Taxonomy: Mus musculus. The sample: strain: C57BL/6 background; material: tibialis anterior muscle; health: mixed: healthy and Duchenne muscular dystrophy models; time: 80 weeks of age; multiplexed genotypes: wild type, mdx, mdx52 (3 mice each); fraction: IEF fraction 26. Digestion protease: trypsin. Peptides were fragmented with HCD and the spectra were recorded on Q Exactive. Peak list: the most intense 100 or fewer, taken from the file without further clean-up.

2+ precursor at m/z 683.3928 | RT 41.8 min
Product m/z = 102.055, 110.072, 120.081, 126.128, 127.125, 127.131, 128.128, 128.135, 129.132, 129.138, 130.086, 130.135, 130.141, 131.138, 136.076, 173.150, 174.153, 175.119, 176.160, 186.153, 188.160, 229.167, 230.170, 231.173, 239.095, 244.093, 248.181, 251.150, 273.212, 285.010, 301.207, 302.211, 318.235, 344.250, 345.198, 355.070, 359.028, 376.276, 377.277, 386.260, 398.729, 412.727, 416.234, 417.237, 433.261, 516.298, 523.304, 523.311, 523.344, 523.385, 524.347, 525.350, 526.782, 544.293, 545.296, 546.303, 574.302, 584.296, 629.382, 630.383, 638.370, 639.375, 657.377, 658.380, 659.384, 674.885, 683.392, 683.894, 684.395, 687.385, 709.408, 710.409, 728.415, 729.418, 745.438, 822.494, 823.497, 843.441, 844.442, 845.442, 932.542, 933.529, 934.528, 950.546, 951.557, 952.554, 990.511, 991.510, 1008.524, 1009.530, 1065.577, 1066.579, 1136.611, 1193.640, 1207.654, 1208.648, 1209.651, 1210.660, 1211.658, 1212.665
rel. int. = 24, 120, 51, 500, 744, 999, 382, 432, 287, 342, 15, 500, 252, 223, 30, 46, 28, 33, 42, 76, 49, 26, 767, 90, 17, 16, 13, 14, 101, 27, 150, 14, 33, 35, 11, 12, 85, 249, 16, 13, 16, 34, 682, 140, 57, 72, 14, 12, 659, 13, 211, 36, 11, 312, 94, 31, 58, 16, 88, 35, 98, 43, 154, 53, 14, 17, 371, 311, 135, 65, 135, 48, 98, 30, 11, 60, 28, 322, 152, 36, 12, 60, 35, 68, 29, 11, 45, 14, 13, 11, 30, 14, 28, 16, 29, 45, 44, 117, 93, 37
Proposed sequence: [TMT6plex]-ADQIADFK[TMT6plex] (prob. 0.99)
PTMs: a TMT 6/10/11-plex tag on the N-terminus and a TMT 6/10/11-plex tag on K8
Chemical formula: C56[13C]8H102N12[15N]2O18
Precursor mass error: +0.4 ppm
Bonds covered: 7 of 7
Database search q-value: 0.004
Neutral mass: 1364.771 Da
Termini: one end was not made by the enzyme
Order taken from the database: none
Marked peaks: 127.131 = reporter | 230.170 = intact tag | 127.125 = reporter | 416.234 = b(2) | 523.344 = y(2) | 126.128 = reporter | 130.135 = reporter | 128.135 = reporter | 128.128 = reporter | 683.392 = precursor^2 | 129.138 = reporter | 843.441 = b(6) | 544.293 = b(3) | 683.894 = precursor^2 13C | 129.132 = reporter | 130.141 = reporter | 376.276 = y(1) | 131.138 = reporter | 524.347 = y(2) 13C | 657.377 = b(4) | 844.442 = b(6) 13C | 301.207 = b(1) | 417.237 = b(2) 13C | 684.395 = precursor^2 13C2 | 709.408 = y(4) | 273.212 = a(1) | 728.415 = b(5) | 638.370 = y(3) | 545.296 = b(3) 13C | 231.173 = intact tag 13C | 629.382 = a(4) | 516.298 = a(3) | 950.546 = y(6) | 933.529 = y(6)-NH3 | 822.494 = y(5) | 658.380 = b(4) 13C | 120.081 = immonium F | 710.409 = y(4) 13C | 990.511 = b(7) | 639.375 = y(3) 13C | 525.350 = y(2) 13C2 | 845.442 = b(6) 13C2 | 934.528 = y(6)-NH3 13C | 630.383 = a(4) 13C | 546.303 = b(3) 13C2 | 1065.577 = y(7) | 729.418 = b(5) 13C | 951.557 = y(6) 13C | 823.497 = y(5) 13C | 674.885 = precursor-NH3^2 | 244.093 = int. DQ | 377.277 = y(1) 13C | 302.211 = b(1) 13C | 991.510 = b(7) 13C | 659.384 = b(4) 13C2 | 1066.579 = y(7) 13C | 932.542 = y(6)-H2O | 952.554 = y(6) 13C2